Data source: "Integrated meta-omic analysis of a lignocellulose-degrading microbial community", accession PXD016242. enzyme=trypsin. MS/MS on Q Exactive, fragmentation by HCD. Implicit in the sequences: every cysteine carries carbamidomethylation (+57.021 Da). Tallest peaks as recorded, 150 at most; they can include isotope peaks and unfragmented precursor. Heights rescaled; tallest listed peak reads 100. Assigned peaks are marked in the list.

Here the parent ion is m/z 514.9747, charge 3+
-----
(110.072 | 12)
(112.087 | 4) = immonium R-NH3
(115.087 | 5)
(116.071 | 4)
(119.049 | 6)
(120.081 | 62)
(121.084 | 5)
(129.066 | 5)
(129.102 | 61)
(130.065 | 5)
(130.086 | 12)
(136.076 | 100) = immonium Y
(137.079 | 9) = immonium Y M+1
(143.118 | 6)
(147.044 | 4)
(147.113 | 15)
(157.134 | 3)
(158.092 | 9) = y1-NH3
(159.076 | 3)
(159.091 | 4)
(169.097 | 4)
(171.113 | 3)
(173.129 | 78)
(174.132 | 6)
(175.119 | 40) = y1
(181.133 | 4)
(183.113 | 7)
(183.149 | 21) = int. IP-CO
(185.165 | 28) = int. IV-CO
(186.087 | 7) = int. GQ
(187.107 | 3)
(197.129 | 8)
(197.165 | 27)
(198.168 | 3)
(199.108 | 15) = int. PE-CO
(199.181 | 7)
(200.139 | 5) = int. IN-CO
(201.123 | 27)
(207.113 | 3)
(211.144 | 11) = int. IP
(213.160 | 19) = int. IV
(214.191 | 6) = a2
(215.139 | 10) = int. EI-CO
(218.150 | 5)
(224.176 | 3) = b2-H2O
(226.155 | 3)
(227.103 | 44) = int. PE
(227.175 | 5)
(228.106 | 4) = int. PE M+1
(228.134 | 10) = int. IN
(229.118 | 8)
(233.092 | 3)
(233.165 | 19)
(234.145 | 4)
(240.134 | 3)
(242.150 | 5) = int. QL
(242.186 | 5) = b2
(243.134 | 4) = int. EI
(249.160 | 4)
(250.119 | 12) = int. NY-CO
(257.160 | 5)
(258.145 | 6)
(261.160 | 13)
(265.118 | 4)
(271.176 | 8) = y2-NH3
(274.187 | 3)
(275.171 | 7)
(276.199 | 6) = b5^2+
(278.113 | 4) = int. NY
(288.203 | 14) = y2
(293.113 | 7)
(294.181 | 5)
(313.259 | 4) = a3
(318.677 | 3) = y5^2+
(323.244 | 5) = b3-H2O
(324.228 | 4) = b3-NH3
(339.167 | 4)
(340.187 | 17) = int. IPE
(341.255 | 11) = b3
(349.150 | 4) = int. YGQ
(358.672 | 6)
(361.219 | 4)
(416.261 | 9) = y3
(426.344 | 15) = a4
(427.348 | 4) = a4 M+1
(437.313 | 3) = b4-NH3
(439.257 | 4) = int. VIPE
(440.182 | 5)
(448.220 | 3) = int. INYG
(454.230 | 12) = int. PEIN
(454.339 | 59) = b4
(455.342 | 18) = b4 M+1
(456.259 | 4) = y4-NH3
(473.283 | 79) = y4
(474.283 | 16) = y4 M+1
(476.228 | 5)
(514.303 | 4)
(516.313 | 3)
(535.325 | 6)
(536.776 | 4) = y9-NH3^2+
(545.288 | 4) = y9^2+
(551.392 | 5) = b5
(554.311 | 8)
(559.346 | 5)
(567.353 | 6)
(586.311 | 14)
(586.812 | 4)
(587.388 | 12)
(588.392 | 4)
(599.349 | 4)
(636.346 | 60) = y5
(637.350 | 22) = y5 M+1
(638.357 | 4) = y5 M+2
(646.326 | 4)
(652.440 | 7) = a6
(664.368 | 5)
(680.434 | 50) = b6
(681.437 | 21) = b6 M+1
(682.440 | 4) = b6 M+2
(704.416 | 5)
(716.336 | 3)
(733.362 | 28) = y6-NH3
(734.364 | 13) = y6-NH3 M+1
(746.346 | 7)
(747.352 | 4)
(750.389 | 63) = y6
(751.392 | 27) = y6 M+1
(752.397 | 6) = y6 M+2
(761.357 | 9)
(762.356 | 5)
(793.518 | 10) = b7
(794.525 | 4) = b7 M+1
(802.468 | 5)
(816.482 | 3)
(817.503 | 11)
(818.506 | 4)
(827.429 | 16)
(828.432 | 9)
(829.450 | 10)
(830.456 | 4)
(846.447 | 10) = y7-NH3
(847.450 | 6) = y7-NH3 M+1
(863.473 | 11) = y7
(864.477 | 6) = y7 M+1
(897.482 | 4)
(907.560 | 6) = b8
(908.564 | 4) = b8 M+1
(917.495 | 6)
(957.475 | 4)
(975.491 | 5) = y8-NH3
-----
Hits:
  KIVIPEINYGQLR (confidence 0.99)
Modifications: none
Calculated mass: 1541.8930 Da
Precursor error: +6.0 ppm
Matched intensity: 60%
Order not fixed by the main ion series: K1-I2